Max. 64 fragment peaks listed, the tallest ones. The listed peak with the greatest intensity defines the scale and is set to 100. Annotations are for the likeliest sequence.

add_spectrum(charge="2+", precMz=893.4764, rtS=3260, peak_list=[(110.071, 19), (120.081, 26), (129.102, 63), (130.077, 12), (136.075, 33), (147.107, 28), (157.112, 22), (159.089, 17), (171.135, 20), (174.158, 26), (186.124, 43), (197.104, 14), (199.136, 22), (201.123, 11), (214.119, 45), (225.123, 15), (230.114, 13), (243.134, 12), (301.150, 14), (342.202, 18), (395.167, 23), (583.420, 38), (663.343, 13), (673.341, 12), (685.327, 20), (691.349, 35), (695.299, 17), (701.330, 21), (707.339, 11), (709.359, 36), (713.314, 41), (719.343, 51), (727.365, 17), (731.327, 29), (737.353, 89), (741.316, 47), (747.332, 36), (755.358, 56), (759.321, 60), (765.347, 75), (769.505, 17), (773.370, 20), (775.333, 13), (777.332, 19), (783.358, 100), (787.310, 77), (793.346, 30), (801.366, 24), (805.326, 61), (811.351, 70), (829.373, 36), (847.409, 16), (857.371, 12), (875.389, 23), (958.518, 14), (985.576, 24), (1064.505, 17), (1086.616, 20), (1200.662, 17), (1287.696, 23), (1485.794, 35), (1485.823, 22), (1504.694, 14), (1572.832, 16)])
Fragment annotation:
y1-H2O 129.10
immonium W 159.09
a2 186.12
b2 214.12
b3 301.15
y5 583.42
y6 769.51
b8-H2O 783.36
b8 801.37
y8 985.58
y9 1086.62
y10 1200.66
y11 1287.70
y13 1485.79
y14 1572.83
Match: NVSPTSNTSEWPLLLK
Conf.: confident
Mods: none
Molecular formula: C80H128N20O26
Monoisotopic mass: 1784.9309 Da
Explained intensity: 26%
Bonds covered: 8 of 15
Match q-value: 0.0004
Termini: one end was not made by the enzyme

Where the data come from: Cleaved with trypsin.